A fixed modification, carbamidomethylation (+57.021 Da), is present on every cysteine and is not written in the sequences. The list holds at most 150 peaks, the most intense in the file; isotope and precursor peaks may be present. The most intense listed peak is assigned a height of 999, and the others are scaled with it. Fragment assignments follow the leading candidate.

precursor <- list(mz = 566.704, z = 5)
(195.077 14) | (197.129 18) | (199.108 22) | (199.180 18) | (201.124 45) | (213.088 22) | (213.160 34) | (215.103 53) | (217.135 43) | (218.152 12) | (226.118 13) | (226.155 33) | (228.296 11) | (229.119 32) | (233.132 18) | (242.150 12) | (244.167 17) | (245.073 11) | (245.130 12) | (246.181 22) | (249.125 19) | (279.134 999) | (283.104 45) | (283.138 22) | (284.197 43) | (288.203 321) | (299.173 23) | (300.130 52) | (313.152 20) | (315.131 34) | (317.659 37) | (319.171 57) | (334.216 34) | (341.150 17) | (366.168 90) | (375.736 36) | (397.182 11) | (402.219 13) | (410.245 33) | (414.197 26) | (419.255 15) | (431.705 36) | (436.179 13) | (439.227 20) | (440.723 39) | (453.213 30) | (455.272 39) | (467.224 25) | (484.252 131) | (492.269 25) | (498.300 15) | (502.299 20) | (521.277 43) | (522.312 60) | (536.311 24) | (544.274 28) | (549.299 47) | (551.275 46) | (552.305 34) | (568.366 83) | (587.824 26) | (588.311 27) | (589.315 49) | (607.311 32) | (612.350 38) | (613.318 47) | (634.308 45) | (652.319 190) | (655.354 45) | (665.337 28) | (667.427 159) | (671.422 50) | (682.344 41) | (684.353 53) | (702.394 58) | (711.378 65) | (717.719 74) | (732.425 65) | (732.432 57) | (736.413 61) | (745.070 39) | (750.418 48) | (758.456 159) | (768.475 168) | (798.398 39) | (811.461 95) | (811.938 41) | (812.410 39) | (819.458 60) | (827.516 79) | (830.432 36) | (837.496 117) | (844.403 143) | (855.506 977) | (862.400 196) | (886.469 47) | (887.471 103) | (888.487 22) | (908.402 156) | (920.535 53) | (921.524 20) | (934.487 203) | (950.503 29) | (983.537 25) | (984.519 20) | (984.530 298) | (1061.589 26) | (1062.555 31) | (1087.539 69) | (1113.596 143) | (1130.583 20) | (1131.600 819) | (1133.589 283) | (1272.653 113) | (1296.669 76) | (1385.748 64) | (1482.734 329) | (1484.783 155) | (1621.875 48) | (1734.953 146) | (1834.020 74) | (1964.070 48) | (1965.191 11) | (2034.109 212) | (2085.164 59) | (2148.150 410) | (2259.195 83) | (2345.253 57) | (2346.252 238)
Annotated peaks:
246.181 y2
521.277 y4
862.400 y7
431.705 y7^2+
1087.539 y9
544.274 y9^2+
1272.653 y11
1385.748 y12
1621.875 y14
1734.953 y15
1834.020 y16
2034.109 y18
2148.150 y19
750.418 y20^3+
2346.252 y21
242.150 b3
484.252 b5
682.344 b7
798.398 y7-64
844.403 y7-18
467.224 b5-17
665.337 b7-17
Proposed peptide: ALGQNPTNAEVLHVLGKPKPEDM(+15.99)QVK [probable]
PTMs: oxidation on M23; Formula: C123H205N35O39S; Calculated mass: 2828.4855 Da; Matched intensity: 20%; Backbone bonds with an ion: 14 of 25; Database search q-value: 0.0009; Taxon: Danio rerio; Precursor neutral mass: 2828.484 Da

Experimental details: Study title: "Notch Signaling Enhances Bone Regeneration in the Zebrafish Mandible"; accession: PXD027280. Sample: Danio rerio. Sample conditions: material: regenerating mandible tissue. Digestion of the proteins employed trypsin. Measurements were performed with Q Exactive HF as the instrument. Fragments with a clear isotope pattern were recalculated as singly charged ions.